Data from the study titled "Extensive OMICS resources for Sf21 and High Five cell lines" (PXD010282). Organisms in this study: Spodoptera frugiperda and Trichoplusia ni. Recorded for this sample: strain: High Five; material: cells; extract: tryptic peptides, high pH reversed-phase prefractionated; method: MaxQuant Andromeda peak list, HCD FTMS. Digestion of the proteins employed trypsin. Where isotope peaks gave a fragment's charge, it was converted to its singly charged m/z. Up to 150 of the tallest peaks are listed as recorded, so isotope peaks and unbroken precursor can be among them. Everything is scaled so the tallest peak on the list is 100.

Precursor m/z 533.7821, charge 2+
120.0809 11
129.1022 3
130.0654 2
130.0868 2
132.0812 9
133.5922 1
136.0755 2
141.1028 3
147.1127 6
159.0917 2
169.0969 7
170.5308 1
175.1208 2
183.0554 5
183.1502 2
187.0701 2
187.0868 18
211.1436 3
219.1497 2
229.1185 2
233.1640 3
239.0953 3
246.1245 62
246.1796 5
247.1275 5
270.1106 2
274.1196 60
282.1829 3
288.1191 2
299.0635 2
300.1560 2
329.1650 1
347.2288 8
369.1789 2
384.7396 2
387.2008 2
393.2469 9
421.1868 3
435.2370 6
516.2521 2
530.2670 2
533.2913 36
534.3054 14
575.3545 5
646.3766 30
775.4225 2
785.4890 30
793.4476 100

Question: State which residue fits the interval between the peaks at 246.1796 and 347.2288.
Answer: A difference of 101.0492 is observed; it matches threonine (T), residue mass 101.0477.

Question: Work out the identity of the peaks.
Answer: y1 +K 147.11, y2 +V 246.18, y3 +T 347.23, y6 +IGE 646.38, y7 +F 793.45, b2 +SW 274.12, b3 +F 421.19, y1-H2O 129.10, y1-NH3 130.09, a2 246.12, int. GE 187.07, int. GET-H2O 270.11, int. GET 288.12, int. IGE 300.16, F immonium 120.08, W immonium 159.09, a2 13C 247.13

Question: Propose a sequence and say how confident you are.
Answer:
- SWFIGETVK | probable

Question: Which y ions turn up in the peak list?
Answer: y1, y2, y3, y6 and y7.

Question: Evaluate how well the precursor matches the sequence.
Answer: Since the calculated m/z is 533.7820, the error works out to +0.1 ppm.

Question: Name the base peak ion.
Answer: m/z 793.4476 is y7: the last 7 residues (FIGETVK), charge 1+.

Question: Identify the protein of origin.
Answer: Ribonuclease H2 subunit B (LOC118262317, A0A9R0DUU5, Spodoptera frugiperda), residues 75 to 83 (other genes whose proteins hold it: 1).